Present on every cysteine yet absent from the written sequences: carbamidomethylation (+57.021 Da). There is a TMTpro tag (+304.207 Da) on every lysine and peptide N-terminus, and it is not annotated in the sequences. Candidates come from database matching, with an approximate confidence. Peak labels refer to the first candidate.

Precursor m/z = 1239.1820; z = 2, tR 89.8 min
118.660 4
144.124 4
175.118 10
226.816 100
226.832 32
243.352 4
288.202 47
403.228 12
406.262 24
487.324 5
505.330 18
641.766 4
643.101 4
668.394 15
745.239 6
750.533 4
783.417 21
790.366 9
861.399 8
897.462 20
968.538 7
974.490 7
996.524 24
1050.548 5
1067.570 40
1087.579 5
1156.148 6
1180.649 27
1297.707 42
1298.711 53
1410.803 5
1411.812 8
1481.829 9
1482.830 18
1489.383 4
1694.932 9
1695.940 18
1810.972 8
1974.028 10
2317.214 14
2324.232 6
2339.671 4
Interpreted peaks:
ion	m/z
y1	175.118
y2	288.202
y3	403.228
y8	790.366
y9	861.399
y10	974.490
y11	1087.579
y13	1297.707
y14	1410.803
y15	1481.829
y17	1694.932
b1	406.262
b2	505.330
b3	668.394
b4	783.417
b5	897.462
b6	996.524
b7	1067.570
b8	1180.649
b2-H2O	487.324
b7-NH3	1050.548
a6	968.538
y13 13C	1298.711
y14 13C	1411.812
y17 13C	1695.940
ID: TVYDNVAIPLIIAGASGDDIR
Reliability: 99%
Elemental formula: C104[13C]7H182N26[15N]2O35
Calculated monoisotopic mass: 2476.3498 Da
Precursor error: -0.1 ppm
Explained intensity: 66%
Cleavages seen: 15 of 20
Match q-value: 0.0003
Measured neutral mass: 2476.349 Da
Order not shown by the fragments: P9-L10, G14-D18

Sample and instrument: Digestion: trypsin. Instrument: Orbitrap Fusion Lumos.